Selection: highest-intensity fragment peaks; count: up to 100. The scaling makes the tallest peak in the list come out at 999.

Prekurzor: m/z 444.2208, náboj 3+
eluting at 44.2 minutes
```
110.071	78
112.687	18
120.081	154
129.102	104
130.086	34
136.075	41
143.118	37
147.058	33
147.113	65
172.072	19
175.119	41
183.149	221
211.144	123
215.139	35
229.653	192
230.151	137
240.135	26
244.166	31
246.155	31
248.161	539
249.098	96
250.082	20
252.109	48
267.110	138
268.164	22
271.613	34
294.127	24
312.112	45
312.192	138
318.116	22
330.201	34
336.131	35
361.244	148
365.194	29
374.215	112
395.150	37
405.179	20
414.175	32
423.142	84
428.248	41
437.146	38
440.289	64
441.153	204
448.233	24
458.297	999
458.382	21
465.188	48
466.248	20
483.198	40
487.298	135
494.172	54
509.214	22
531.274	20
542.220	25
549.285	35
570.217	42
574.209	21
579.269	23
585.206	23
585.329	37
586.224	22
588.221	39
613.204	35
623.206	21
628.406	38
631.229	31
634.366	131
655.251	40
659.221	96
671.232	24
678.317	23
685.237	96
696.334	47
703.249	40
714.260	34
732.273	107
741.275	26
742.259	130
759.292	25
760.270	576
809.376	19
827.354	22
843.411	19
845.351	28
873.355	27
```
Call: EHC(+71.04)FDGIPITK [0.90]
PTMs: propionamide on C3
Chemical formula: C59H91N15O18S
Calculated mass: 1329.6387 Da
Matched intensity: 72%
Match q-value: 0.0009
Measured neutral mass: 1329.641 Da
Residues the ladder does not order: E1-H2
Assigned peaks:
110.07 immonium H
120.08 immonium F
129.10 y1-H2O
130.09 y1-NH3
147.11 y1
183.15 internal IP-CO
211.14 internal IP
215.14 internal IT
229.65 y4^2
230.15 y2-H2O
248.16 y2
249.10 b2-H2O
267.11 b2
268.16 internal GIP
312.11 internal HC(+71.04)
312.19 internal PIT
361.24 y3
423.14 b3-H2O
437.15 internal C(+71.04)FD
440.29 y4-H2O
441.15 b3
458.30 y4
494.17 internal C(+71.04)FDG
570.22 b4-H2O
574.21 internal HC(+71.04)FD
588.22 b4
628.41 y6
685.24 b5-H2O
703.25 b5
732.27 a6
742.26 b6-H2O
760.27 b6
873.36 b7

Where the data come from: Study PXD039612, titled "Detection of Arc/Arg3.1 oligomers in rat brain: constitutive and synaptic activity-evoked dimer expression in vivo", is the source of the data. Sample organism: Rattus norvegicus. The protein sample was treated with trypsin for digestion. Mass spectrometer: Orbitrap Exploris 480. Fragmentation method: HCD.